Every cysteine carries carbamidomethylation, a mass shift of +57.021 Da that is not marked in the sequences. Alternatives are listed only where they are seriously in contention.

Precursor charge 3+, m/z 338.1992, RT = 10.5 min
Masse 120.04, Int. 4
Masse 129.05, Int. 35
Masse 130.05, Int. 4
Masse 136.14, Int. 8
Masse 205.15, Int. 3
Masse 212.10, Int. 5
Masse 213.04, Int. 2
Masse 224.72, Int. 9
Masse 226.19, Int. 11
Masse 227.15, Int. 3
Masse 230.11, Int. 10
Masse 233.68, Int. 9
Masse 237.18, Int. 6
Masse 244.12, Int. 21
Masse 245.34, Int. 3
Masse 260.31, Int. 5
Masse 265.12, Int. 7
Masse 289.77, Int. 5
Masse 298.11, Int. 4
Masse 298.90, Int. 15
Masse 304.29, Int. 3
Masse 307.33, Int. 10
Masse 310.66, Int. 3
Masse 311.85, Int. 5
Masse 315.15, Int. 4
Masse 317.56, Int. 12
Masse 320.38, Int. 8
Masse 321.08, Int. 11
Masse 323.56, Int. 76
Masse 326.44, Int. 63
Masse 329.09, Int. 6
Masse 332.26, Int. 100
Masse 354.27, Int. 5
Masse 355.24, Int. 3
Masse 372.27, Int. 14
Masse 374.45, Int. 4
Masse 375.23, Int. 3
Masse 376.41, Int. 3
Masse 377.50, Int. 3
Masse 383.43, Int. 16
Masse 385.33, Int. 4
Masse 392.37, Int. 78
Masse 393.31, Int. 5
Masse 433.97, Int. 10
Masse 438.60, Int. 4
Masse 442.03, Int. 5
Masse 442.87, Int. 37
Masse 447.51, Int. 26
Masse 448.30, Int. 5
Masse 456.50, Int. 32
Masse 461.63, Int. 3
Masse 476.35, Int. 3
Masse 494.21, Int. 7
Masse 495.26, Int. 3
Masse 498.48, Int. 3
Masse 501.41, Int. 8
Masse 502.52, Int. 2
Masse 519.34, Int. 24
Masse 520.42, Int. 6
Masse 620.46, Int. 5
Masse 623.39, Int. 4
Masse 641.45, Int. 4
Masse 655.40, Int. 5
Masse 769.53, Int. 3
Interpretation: TKYTFKPK (prob. 0.99)
Mods: none; Molecular formula: C49H77N11O12; Theoretical neutral mass: 1011.5753 Da; Mass error: +0.4 ppm; Explained intensity: 55%; Cleavages seen: 7 of 7; Measured neutral mass: 1011.576 Da
Matched peaks:
Imm-F: 120.04
y1-H2O: 129.05
Imm-Y: 136.14
b2-H2O: 212.10
y2-H2O: 226.19
b2: 230.11
y2: 244.12
y4++: 260.31
y5++: 310.66
b5++: 321.08
parent-H2O+++: 332.26
y3: 372.27
y6-H2O++: 383.43
b6++: 385.33
y6++: 392.37
b7++: 433.97
y7-H2O++: 447.51
y7++: 456.50
b4: 494.21
b4 isotope: 495.26
y4: 519.34
y4 isotope: 520.42
y5: 620.46
b5: 641.45
b6: 769.53

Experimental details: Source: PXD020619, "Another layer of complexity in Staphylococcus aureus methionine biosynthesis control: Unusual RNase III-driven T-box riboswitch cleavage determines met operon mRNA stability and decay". The sample was sourced from Staphylococcus aureus subsp. aureus str. Newman. Recorded for this sample: strain: Newman; material: cells; medium: chemically defined medium without methionine; treatment: methionine addition after methionine deprivation; dose: 10 mM methionine; time: 240 min after methionine addition; method: Orbitrap Elite, label-free. Protein digestion was performed with trypsin. The fragments were produced by CID. Low-resolution MS/MS; allow 0.5 m/z on fragment masses.